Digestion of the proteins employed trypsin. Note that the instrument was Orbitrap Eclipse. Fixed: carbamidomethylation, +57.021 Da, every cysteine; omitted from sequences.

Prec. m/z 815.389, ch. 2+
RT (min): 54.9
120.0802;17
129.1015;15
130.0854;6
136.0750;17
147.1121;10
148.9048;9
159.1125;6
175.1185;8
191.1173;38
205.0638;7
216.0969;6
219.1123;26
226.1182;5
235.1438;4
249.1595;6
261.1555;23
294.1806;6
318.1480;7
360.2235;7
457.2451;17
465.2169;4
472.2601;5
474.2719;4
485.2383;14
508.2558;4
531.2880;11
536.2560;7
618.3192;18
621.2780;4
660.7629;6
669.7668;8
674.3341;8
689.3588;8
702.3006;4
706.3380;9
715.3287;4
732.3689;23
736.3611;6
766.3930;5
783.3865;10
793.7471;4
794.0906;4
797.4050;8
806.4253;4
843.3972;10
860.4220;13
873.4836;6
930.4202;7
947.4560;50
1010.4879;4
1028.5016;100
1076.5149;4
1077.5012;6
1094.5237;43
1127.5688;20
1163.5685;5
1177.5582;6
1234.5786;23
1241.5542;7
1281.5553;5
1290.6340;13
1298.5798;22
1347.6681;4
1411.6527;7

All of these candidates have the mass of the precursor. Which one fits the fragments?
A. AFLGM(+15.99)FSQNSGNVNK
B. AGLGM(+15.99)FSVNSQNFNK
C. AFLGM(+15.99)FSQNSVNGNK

Final answer: A, AFLGM(+15.99)FSQNSGNVNK.

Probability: 99%
Peak labels: 120.0802 [immonium F] | 129.1015 [y1-18] | 130.0854 [y1-17] | 147.1121 [y1] | 191.1173 [a2] | 205.0638 [internal-GM(+15.99)] | 216.0969 [internal-SQ] | 219.1123 [b2] | 261.1555 [y2] | 318.1480 [internal-LGM(+15.99)] | 360.2235 [y3] | 457.2451 [y4-17] | 465.2169 [internal-FLGM(+15.99)] | 474.2719 [y4] | 508.2558 [a5] | 531.2880 [y5] | 536.2560 [b5] | 618.3192 [y6] | 621.2780 [y11^2+] | 674.3341 [y13-64^2+] | 706.3380 [y13^2+] | 715.3287 [y7-17] | 732.3689 [y7] | 783.3865 [precursor-64^2+] | 843.3972 [y8-17] | 860.4220 [y8] | 930.4202 [y9-17] | 947.4560 [y9] | 1076.5149 [y10-18] | 1077.5012 [y10-17] | 1094.5237 [y10] | 1177.5582 [y11-64] | 1234.5786 [y12-64] | 1241.5542 [y11] | 1281.5553 [y12-17] | 1298.5798 [y12] | 1347.6681 [y13-64] | 1411.6527 [y13]